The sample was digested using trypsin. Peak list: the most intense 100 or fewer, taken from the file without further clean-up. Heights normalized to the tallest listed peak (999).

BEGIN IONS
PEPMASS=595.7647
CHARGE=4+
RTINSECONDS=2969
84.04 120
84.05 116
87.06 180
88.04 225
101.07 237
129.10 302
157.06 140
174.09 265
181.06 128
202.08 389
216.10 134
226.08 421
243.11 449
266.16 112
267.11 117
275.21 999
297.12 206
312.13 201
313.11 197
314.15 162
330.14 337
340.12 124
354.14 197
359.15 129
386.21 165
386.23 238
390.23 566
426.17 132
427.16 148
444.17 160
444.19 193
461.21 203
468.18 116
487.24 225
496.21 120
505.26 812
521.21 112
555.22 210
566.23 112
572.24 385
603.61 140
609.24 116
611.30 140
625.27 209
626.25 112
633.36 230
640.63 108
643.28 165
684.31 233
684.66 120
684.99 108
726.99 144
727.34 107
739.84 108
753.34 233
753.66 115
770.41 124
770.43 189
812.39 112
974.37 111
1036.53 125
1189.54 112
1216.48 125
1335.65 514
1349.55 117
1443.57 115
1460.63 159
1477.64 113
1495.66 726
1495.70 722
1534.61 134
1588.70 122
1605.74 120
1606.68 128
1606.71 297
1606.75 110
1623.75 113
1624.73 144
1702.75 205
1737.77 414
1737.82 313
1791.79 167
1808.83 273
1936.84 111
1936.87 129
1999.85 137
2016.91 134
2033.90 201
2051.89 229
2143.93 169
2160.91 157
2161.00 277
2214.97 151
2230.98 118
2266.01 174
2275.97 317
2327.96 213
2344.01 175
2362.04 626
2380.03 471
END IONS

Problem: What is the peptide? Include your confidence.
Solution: {"NSQNQANQC(cam)NANHEHKN(deam)DKK": "98%"}

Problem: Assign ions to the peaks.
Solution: 84.04 = imm E-18 | 87.06 = a1 | 88.04 = imm D | 101.07 = imm Q | 129.10 = y1-18 | 174.09 = a2 | 202.08 = b2 | 243.11 = int. QN | 266.16 = int. HK | 267.11 = int. HE | 275.21 = y2 | 312.13 = b3-18 | 313.11 = b3-17 | 314.15 = int. NQA | 330.14 = b3 | 390.23 = y3 | 426.17 = b4-18 | 427.16 = b4-17 | 444.19 = b4 | 487.24 = y4-18 | 496.21 = int. HKN(deam)D | 505.26 = y4 | 555.22 = b5-17 | 572.24 = b5 | 603.61 = y15^3 | 611.30 = y10^2 | 625.27 = b6-18 | 626.25 = b6-17 | 633.36 = y5 | 643.28 = b6 | 684.31 = y17^3 | 726.99 = y18^3 | 770.41 = y6 | 1036.53 = y8 | 1335.65 = y11 | 1477.64 = y12-18 | 1495.66 = y12 | 1605.74 = y13-18 | 1606.71 = y13-17 | 1606.75 = y13-18 iso1 | 1623.75 = y13 | 1737.77 = y14 | 1791.79 = y15-17 | 1808.83 = y15 | 1936.87 = y16 | 2033.90 = y17-17 | 2161.00 = y18-18 | 2266.01 = y19 | 2380.03 = parent

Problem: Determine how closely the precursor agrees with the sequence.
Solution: The error is -3.1 ppm, given a calculated m/z of 595.7665.